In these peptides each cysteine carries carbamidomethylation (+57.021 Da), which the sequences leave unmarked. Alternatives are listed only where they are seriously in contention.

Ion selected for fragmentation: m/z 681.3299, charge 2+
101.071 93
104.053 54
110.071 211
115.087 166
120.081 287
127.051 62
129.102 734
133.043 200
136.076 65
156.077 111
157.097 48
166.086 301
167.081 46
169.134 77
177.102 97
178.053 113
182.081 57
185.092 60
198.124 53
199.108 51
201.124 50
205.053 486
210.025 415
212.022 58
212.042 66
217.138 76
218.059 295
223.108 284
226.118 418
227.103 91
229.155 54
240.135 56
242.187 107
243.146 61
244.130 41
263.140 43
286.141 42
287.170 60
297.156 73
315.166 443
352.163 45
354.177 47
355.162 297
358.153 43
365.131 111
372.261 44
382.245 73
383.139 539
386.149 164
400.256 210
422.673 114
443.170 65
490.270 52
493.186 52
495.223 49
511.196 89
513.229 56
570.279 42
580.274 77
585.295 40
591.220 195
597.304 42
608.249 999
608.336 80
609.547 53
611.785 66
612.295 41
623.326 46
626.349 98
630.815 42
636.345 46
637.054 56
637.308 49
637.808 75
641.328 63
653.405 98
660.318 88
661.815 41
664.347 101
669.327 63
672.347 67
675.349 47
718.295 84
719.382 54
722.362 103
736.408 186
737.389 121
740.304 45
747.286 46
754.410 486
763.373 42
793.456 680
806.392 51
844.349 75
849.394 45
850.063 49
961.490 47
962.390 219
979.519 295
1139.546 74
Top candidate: LKGTPEQPQCGF (very strong)
Elemental formula: C59H92N16O19S
Mass error: +0.5 ppm
Intensity explained: 40%
Organism: Homo sapiens
Observed mass: 1360.645 Da
Order not shown by the fragments: L1-K2, G3-T4, P5-E6
Ions assigned: imm Q 101.071, imm F 120.081, imm C(cam) 133.043, y1 166.086, y2 223.108, b2 242.187, int KGT 287.170, int QPQ 354.177, int PEQ 355.162, a4 372.261, b4-H2O 382.245, y3 383.139, int PQC 386.149, b4 400.256, int PQCG 443.170, y4-H2O 493.186, y4 511.196, b10²⁺ 570.279, int PEQPQ 580.274, y5-NH3 591.220, y5 608.249, b6-H2O 608.336, b6 626.349, b7-NH3 737.389, int PEQPQC 740.304, b7 754.410, b9 979.519, b10 1139.546

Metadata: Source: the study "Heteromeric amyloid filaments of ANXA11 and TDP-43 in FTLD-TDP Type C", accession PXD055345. The sample was taken from Homo sapiens. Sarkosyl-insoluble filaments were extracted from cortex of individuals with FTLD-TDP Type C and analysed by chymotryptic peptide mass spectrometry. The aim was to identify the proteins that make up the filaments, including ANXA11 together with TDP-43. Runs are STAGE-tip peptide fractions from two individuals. Experimental condition: material: prefrontal cortex, sarkosyl-insoluble filament extract; clinical group: FTLD-TDP type C; extract: sarkosyl-insoluble, chymotrypsin digest; fraction: 3. The digest was prepared with chymotrypsin. Acquisition details: instrument Q Exactive Plus, fragmentation HCD.